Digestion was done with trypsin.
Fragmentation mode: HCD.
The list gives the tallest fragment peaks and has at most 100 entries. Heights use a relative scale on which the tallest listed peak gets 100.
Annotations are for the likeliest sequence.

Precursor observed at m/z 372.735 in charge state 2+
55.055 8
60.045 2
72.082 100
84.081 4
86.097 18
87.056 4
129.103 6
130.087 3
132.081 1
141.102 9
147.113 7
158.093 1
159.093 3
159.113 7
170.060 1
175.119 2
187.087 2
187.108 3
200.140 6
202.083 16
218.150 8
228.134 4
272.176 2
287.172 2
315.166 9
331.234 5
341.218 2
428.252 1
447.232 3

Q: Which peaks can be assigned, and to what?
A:
60.045: imm. S
72.082: imm. V
84.081: imm. K-NH3
86.097: imm. L/I
87.056: imm. N
129.103: y1-H2O+
130.087: y1-NH3+
147.113: y1+
159.113: a2+
187.108: b2+
200.140: y2-H2O+
202.083: internal SN
218.150: y2+
228.134: internal NI
315.166: internal SNI
331.234: y3+
341.218: internal NIL
428.252: internal SNIL

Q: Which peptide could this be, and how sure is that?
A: {"VSNILAK": 0.90}

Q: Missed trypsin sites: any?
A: Count: 0.